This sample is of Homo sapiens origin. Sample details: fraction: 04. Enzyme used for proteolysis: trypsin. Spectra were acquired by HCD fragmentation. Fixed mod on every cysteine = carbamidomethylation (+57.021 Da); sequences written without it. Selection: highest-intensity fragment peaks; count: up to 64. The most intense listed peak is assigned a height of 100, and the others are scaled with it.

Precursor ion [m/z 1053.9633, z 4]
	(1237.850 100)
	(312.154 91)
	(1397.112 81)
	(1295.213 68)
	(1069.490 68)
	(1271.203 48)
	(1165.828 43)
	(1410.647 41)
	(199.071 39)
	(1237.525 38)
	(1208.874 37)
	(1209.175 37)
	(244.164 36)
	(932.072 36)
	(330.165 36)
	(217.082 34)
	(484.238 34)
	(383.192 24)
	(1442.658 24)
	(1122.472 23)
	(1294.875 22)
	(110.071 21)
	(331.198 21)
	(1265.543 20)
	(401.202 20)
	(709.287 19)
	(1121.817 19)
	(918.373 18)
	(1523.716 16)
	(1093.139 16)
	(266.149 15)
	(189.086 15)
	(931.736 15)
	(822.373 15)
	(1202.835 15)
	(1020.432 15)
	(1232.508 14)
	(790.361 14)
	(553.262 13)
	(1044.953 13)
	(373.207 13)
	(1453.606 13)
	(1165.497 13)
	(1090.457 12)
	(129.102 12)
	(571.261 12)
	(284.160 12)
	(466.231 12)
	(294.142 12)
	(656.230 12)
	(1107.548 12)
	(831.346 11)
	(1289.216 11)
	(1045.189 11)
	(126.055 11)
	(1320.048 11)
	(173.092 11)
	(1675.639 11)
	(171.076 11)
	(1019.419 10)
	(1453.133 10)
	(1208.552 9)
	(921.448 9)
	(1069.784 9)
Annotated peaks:
mz,ion
1237.850,y33^3+i
312.154,b3-18
1397.112,y25^2
1295.213,y35^3+i
1069.490,y19^2
1271.203,y34^3
1165.828,y31^3+i
199.071,b2-18
1237.525,y33^3
244.164,y2
932.072,y25^3+i
330.165,b3
217.082,b2
484.238,b5-18
383.192,b4-18
1442.658,y13
1294.875,y35^3
110.071,imm H
331.198,y3
401.202,b4
1121.817,y30^3
918.373,b9-18
189.086,a2
931.736,y25^3
790.361,y14^2
373.207,a4
1165.497,y31^3
129.102,y1-18
571.261,b6-18
656.230,internal-PGPCED
1107.548,y10
831.346,b8-18
1320.048,y23^2
173.092,internal-AT
Ranking:
  ESLATSEMSAFHQPGPCEDPSCLTHGDYYDNLSLASPK isolated at M+1: 90%
Modified residues: only the fixed ones
Calculated monoisotopic mass: 4210.8194 Da
Explained intensity: 69%
Backbone bonds with an ion: 14 of 37
Species: Homo sapiens